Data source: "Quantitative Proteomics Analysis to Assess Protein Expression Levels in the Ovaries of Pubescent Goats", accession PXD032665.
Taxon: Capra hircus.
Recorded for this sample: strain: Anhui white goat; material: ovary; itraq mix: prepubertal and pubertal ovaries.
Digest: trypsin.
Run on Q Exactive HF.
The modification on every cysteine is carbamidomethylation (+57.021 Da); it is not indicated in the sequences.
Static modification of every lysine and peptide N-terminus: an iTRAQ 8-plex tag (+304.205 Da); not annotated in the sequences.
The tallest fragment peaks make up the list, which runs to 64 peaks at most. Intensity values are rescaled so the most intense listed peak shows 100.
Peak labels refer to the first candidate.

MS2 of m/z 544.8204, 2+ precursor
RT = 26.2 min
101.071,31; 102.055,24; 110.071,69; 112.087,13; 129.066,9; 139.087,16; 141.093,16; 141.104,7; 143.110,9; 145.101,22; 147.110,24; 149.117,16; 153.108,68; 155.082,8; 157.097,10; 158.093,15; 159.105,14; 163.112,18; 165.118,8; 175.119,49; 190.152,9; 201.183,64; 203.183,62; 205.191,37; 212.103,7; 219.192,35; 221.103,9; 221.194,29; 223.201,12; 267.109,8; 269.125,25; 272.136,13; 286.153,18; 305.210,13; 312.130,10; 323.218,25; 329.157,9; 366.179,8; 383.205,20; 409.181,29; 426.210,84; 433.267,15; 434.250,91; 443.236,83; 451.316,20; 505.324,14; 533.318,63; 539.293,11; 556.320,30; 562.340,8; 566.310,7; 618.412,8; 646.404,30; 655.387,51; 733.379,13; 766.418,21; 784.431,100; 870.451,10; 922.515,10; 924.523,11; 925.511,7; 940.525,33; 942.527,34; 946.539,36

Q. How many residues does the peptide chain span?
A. The peptide is 7 residues long.

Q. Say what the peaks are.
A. 434.250 -> b1 | 426.210 -> y4-NH3 | 443.236 -> y4 | 533.318 -> b2 | 655.387 -> y6 | 175.119 -> y1 | 556.320 -> y5 | 646.404 -> b3 | 269.125 -> int PGN | 102.055 -> imm. E | 158.093 -> y1-NH3 | 505.324 -> a2 | 112.087 -> imm. R-NH3 | 305.210 -> intact tag | 272.136 -> y2-NH3 | 539.293 -> y5-NH3 | 329.157 -> y3-NH3 | 618.412 -> a3

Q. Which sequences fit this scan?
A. EVLPGNR (prob. 85%)

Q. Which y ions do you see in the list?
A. y1, y4, y5 and y6.

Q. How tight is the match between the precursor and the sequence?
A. The calculated m/z equals 544.8219; accordingly, the error equals -2.8 ppm.

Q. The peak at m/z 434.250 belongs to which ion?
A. The signal at m/z 434.250 is annotated b1: the first residue (E), charge 1+.

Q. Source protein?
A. Spermatosis associated serine rich 2 (SPATS2, A0A452G9A8), residues 423 to 429.